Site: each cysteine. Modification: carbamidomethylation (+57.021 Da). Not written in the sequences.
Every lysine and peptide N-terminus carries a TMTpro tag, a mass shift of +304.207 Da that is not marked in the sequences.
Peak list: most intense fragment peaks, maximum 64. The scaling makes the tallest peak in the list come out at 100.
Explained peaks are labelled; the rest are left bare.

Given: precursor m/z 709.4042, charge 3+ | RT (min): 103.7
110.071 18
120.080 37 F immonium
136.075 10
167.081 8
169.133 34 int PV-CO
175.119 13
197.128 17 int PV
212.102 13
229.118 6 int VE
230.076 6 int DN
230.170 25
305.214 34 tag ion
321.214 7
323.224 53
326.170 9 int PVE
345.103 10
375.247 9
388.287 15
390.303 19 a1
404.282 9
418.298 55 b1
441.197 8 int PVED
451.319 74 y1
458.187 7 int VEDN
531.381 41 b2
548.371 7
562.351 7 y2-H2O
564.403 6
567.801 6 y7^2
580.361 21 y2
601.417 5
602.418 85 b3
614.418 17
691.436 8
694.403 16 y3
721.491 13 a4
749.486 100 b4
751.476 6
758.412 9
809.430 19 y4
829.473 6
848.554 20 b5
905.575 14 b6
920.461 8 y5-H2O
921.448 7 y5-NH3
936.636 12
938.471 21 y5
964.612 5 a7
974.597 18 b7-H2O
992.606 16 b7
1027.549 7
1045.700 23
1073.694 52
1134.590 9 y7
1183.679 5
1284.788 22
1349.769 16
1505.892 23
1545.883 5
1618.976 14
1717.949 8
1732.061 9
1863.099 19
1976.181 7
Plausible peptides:
#1 IIAFVGSPVEDNEK (confidence 99%)
PTMs: only the fixed ones; Formula: C84[13C]14H158N18[15N]4O29; Error: -0.4 ppm; Explained intensity: 61%; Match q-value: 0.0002; Residues the ladder does not order: P8-V9

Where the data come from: This sample is of Mus musculus origin. The protease used was trypsin. The instrument used was Orbitrap Fusion Lumos.